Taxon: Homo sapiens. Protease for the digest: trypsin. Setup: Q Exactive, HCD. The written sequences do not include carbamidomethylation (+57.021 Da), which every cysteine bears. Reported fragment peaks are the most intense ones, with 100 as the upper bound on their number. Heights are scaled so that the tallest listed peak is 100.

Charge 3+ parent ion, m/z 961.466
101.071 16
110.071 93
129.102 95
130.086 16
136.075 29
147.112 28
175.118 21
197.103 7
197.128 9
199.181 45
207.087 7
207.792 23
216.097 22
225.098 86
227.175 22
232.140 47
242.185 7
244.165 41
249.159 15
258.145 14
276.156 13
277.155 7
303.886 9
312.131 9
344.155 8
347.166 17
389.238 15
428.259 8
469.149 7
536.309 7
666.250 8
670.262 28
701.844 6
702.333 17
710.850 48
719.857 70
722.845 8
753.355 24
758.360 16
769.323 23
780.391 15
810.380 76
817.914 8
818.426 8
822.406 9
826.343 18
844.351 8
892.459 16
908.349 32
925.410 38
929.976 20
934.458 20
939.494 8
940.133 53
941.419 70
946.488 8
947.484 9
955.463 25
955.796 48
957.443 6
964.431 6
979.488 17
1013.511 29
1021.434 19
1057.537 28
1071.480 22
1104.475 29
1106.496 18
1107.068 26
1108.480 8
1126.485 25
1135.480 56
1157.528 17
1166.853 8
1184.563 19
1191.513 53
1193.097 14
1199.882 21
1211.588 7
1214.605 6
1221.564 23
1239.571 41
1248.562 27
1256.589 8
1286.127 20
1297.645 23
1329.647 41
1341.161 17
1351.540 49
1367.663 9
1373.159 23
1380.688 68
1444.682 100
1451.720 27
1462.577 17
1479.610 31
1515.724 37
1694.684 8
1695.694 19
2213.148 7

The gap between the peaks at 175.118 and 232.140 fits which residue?
The two peaks differ by 57.022; this matches glycine (G), residue mass 57.021.

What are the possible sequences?
HSSWGDVGVGGSLKAPVLNLNQGM(ox)DN(deam)GR, probability 0.99

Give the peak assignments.
  101.071 imm Q
  110.071 imm H
  175.118 y1
  197.103 a2
  197.128 internal PV
  207.087 b2-H2O
  225.098 b2
  232.140 y2
  242.185 internal LK
  258.145 internal GSL
  312.131 b3
  347.166 y3
  666.250 y6
  670.262 b6
  710.850 b15-H2O++
  719.857 b15++
  722.845 y13++
  758.360 y14++
  769.323 b7
  817.914 b17++
  822.406 y15++
  826.343 b8
  844.351 y8-CH4SO
  908.349 y8
  925.410 b9
  940.133 prec-CH4SO+++
  947.484 y19-CH4SO++
  955.463 prec-H2O+++
  955.796 prec-NH3+++
  964.431 b10-H2O
  979.488 y19++
  1021.434 y9
  1057.537 y21++
  1071.480 y10-CH4SO
  1107.068 y22++
  1108.480 b12-H2O
  1126.485 b12
  1135.480 y10
  1184.563 y24-NH3++
  1193.097 y24++
  1221.564 b13-H2O
  1239.571 b13
  1248.562 y11
  1286.127 y25++
  1297.645 y26-CH4SO++
  1329.647 y26++
  1341.161 y27-CH4SO++
  1367.663 b14
  1373.159 y27++
  1380.688 y13-CH4SO
  1444.682 y13
  1451.720 y14-CH4SO
  1515.724 y14
  2213.148 y22

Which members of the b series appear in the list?
b2, b3, b6, b7, b8, b9, b12, b13, b14, b15 and b17.

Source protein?
Starch-binding domain-containing protein 1 (STBD1, O95210), residues 209 to 236.